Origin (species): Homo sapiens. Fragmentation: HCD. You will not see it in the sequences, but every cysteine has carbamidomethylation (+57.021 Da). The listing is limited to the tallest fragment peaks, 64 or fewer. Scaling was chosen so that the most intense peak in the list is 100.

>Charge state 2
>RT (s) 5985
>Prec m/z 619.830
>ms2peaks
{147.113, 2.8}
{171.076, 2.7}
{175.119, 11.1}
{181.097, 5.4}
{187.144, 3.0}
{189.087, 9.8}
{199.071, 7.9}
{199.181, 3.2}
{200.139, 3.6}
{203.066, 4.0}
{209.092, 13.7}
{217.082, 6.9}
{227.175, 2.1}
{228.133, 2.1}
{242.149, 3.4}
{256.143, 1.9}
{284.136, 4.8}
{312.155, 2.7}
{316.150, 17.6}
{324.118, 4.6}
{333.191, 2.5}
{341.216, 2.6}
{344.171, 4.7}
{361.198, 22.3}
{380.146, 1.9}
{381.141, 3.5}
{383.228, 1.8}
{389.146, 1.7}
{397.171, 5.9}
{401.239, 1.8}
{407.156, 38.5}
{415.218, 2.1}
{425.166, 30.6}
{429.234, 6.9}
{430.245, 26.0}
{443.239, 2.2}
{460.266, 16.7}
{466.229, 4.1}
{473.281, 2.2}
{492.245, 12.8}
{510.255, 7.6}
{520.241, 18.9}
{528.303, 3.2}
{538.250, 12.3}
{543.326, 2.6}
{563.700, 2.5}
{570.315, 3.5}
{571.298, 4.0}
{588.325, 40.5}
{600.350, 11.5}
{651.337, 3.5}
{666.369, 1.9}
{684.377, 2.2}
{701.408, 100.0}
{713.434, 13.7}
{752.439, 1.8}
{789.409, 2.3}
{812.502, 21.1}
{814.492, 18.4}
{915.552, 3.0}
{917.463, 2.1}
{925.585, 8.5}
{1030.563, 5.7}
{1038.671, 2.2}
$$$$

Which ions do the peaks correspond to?
175.119 (y1 +R), 361.198 (y2 +W), 460.266 (y3 +V), 588.325 (y4 +Q), 701.408 (y5 +I), 814.492 (y6 +I), 1030.563 (y8 +DT), 209.092 (b2 +[-17.0265]-QP), 324.118 (b3 +D), 425.166 (b4 +T), 538.250 (b5 +I), 651.337 (b6 +I), 344.171 (y2-NH3), 443.239 (y3-NH3), 570.315 (y4-H2O), 571.298 (y4-NH3), 684.377 (y5-NH3), 407.156 (b4-H2O), 520.241 (b5-H2O), 181.097 (a2), 397.171 (a4), 510.255 (a5), 189.087 (int(DT-CO)), 199.071 (int(DT-H2O)), 199.181 (int(II-CO)), 200.139 (int(QV-CO)), 217.082 (int(DT)), 227.175 (int(II)), 228.133 (int(QV)), 242.149 (int(IQ)), 341.216 (int(IQV))

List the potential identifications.
- [-17.0265]-QPDTIIQVWR, 99%

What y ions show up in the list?
y1, y2, y3, y4, y5, y6 and y8.

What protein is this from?
Beta-hexosaminidase subunit alpha (HEXA, P06865), residues 384 to 393.

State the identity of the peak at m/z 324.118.
m/z 324.118 is identified as b3, representing the first 3 residues (QPD), charge 1+.

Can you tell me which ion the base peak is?
m/z 701.408 is identified as y5, representing the last 5 residues (IQVWR), charge 1+.